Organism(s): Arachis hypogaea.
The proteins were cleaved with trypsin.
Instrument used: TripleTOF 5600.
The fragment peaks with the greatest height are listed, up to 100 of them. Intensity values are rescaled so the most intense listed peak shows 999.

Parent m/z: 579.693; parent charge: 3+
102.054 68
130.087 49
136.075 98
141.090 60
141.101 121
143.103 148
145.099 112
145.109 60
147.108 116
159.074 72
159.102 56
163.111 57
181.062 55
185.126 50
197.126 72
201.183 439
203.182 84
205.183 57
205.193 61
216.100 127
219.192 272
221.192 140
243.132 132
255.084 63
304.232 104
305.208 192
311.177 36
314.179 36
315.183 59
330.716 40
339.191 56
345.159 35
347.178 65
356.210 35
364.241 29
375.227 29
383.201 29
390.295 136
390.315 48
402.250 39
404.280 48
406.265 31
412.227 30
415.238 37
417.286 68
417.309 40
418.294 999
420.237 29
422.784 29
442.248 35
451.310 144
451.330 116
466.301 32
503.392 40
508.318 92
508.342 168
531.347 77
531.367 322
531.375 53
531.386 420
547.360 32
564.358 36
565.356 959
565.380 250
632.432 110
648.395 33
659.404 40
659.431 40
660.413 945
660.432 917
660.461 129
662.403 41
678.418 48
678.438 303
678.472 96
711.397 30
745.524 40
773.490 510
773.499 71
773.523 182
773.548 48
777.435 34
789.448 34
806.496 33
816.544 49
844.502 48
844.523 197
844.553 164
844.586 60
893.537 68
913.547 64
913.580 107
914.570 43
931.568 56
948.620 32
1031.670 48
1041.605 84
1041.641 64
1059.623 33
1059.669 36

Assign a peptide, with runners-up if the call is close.
  [iTRAQ8plex]-ILELASQLGGK[iTRAQ8plex], probability 0.99

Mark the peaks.
y(1) at 451.310; y(2) at 508.342; y(3) at 565.356; y(4) at 678.438; y(5) at 806.496; y(6) at 893.537; b(1) at 418.294; b(2) at 531.375; b(3) at 660.413; b(4) at 773.499; b(6) at 931.568; b(7) at 1059.623; y(4)-H2O at 660.432; b(6)-H2O at 913.547; b(7)-H2O at 1041.605; a(1) at 390.295; a(3) at 632.432; E immonium at 102.054; whole tag at 305.208